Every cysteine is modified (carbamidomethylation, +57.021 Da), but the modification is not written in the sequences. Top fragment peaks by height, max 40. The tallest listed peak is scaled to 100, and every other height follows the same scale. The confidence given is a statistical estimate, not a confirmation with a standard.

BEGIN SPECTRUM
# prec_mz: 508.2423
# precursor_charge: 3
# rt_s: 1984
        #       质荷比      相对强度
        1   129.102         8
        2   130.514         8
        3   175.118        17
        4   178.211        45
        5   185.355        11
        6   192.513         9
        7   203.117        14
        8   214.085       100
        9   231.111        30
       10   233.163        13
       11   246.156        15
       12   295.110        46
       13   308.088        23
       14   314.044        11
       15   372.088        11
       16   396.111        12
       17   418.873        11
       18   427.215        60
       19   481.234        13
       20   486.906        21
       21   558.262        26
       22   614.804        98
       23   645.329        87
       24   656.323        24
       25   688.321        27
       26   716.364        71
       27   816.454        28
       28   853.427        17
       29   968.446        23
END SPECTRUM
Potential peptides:
- FM(ox)IFDHAGNEVAR	99%
PTMs: oxidation on M2
Molecular formula: C67H99N19O20S
Precursor mass error: +1.1 ppm
Observed mass: 1521.705 Da
Peak annotations: 175.118 is y1; 231.111 is b2-CH4SO; 246.156 is y2; 295.110 is b2; 427.215 is y8 2+; 486.906 is parent-CH4SO 3+; 558.262 is y10 2+; 614.804 is y11 2+; 645.329 is y6; 656.323 is y12-CH4SO 2+; 688.321 is y12 2+; 716.364 is y7; 853.427 is y8; 968.446 is y9

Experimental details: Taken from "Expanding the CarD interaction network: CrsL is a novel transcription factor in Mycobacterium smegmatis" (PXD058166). Taxonomy: Mycolicibacterium smegmatis. Conditions of this sample: material: cells; genotype: ApeB-FLAG; treatment: anhydrotetracycline induction; dose: 10 ng/mL anhydrotetracycline; time: exponential phase (6 h); medium: Middlebrook 7H9 with 0.2% glycerol and 0.05% Tween 80; extract: anti-FLAG immunoprecipitation eluate. Cleavage enzyme: trypsin. The instrument in this experiment was Orbitrap Fusion Lumos; ions were fragmented by HCD.